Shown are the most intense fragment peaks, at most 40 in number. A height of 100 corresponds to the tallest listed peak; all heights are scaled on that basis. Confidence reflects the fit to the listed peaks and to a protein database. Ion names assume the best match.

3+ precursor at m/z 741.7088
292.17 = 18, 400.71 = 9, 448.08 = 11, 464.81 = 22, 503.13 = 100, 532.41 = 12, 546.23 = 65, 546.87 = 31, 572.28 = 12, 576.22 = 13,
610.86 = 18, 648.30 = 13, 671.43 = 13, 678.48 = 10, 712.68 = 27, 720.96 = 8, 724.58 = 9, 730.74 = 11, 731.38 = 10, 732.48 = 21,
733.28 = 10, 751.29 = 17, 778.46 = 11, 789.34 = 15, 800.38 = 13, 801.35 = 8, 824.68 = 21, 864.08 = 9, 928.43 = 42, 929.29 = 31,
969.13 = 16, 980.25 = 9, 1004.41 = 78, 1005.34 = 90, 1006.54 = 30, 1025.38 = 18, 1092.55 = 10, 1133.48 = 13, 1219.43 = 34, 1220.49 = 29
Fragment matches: 400.71 = b5++; 448.08 = y3; 464.81 = b6++; 503.13 = y8++; 546.23 = b7++; 572.28 = b3; 576.22 = y4; 648.30 = y10++; 671.43 = b4; 712.68 = y11++; 789.34 = b11++; 800.38 = b5; 801.35 = b5 isotope; 824.68 = b12++; 928.43 = b6; 929.29 = b6 isotope; 1004.41 = y8; 1025.38 = b15++
Proposed sequence: (tmt)-TLQVEQYQPEMAQC(cam)LR
Confidence: very strong
Other possibilities: none in contention
Modified residues: a TMT 6/10/11-plex tag on the N-terminus and carbamidomethylation on C14
Calculated monoisotopic mass: 2222.1027 Da
Mass error: +0.9 ppm
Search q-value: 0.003
Neutral mass: 2222.105 Da
Cleavage: one end was not made by the enzyme

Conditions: Organisms in this study: Homo sapiens and Mus musculus. Sample details: material: hippocampus; tmt channels: Ubqln2 knockout and wild type littermates mixed; method: TMT10-plex SPS-MS3, Orbitrap Fusion; fraction: 3. Proteolysis was carried out with trypsin. These are CID spectra. Expect fragment mass errors of up to 0.5 m/z.